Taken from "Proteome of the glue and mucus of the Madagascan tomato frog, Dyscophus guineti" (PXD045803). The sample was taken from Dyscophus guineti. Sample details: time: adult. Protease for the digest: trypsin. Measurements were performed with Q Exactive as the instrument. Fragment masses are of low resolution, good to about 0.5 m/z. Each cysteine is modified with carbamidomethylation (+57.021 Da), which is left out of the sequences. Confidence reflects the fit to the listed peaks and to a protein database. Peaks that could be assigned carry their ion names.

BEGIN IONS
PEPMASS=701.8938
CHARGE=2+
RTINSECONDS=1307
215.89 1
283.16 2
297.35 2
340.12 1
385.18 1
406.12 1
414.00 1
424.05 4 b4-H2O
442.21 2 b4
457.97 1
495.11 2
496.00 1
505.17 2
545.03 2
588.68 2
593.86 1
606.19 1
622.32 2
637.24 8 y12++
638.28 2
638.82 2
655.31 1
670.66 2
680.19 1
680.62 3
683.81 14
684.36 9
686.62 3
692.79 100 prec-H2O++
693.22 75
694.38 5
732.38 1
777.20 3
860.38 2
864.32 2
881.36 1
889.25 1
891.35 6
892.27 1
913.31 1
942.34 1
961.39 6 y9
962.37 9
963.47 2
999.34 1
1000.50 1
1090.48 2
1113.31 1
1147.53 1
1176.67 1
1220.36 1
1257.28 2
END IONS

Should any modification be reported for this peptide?
No, nothing to report.

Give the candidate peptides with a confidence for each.
1. EPSKTELLVTGTK (confident)

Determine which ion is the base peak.
mz=692.79; ion=prec-H2O++; description=the whole peptide after loss of water

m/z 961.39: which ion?
Peak at m/z 961.39, assigned y9: the last 9 residues (TELLVTGTK), charge 1+.

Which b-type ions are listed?
b4.